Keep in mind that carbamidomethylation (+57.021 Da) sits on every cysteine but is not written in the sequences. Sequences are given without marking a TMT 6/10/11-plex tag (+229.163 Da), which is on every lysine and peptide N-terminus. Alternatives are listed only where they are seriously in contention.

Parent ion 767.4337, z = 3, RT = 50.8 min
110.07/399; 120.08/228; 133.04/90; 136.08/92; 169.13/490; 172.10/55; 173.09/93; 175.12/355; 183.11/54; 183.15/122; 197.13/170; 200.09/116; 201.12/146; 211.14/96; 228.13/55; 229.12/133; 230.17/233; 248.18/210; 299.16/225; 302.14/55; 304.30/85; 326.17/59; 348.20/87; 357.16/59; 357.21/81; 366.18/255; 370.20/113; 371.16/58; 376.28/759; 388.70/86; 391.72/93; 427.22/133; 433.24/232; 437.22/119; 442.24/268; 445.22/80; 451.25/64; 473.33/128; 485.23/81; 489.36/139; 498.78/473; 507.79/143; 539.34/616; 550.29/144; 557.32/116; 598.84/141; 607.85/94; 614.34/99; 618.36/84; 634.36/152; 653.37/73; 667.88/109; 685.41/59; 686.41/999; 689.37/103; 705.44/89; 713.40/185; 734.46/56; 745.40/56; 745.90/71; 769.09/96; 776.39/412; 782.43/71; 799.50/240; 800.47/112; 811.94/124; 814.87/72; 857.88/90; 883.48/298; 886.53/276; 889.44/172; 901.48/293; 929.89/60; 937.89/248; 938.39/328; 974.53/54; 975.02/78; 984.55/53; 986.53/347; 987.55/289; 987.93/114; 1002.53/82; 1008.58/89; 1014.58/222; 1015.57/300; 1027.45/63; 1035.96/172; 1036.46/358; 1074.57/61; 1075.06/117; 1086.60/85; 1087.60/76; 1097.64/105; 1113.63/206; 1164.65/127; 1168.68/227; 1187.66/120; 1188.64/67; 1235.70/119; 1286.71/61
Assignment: APESVSTIVTAESIFYK
Estimated confidence: 0.98
Other contenders: none
Modified residues: only the fixed ones | Molecular formula: C100[13C]8H172N20[15N]2O32 | Calculated mass: 2299.2717 Da | Intensity explained: 33% | Backbone bonds with an ion: 12 of 16 | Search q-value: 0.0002 | Residues whose order the peaks leave open: A1-S4, S6-T7
Explained peaks: 686.41 = y3+, 376.28 = y1+, 539.34 = y2+, 1015.57 = y6+, 883.48 = b7-H2O+, 901.48 = b7+, 886.53 = y5+, 799.50 = y4+, 230.17 = cleaved tag, 120.08 = imm F, 1014.58 = b8+, 1113.63 = b9+, 713.40 = b5+, 1187.66 = y8+, 614.34 = b4+, 136.08 = imm Y, 1086.60 = y7+, 782.43 = b6-H2O+, 1286.71 = y9+, 685.41 = a5+, 302.14 = internal TAE

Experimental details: This one is from Rattus norvegicus. Recorded for this sample: material: adenohypophysis; multiplexed conditions: negative control and GnRH (gonadorelin) treated. Enzymatic digestion was performed using trypsin. Mass spectrometer Q Exactive HF, fragmentation HCD.